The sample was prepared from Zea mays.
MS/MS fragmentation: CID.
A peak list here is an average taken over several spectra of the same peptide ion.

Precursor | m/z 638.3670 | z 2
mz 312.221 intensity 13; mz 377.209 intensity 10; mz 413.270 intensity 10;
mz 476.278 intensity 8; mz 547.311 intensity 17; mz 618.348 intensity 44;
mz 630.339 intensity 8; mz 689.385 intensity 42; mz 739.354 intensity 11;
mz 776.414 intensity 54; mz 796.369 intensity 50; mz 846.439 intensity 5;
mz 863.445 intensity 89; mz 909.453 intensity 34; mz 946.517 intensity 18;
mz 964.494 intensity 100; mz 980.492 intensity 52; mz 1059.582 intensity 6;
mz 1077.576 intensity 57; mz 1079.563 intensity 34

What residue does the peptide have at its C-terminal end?
Residue: arginine (R).

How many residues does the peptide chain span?
It has 13 residues.

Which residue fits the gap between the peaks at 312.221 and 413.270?
The spacing comes out at 101.049. That corresponds to threonine (T), residue mass 101.048.

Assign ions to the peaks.
| m/z | ion |
|---|---|
| 377.209 | y3 +TTR |
| 476.278 | y4 +V |
| 547.311 | y5 +A |
| 618.348 | y6 +A |
| 689.385 | y7 +A |
| 776.414 | y8 +S |
| 863.445 | y9 +S |
| 964.494 | y10 +T |
| 1077.576 | y11 +L |
| 312.221 | b3 +VVL |
| 413.270 | b4 +T |

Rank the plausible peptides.
VVLTSSAAAVTTR
Estimated confidence: firm, 99%
Also possible: n/a

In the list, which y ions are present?
y3, y4, y5, y6, y7, y8, y9, y10 and y11.

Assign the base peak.
Assignment for m/z 964.494: y10, i.e. the last 10 residues (TSSAAAVTTR), charge 1+.

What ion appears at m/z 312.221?
For m/z 312.221, the assignment is b3: the first 3 residues (VVL), charge 1+.

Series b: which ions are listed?
b3 and b4.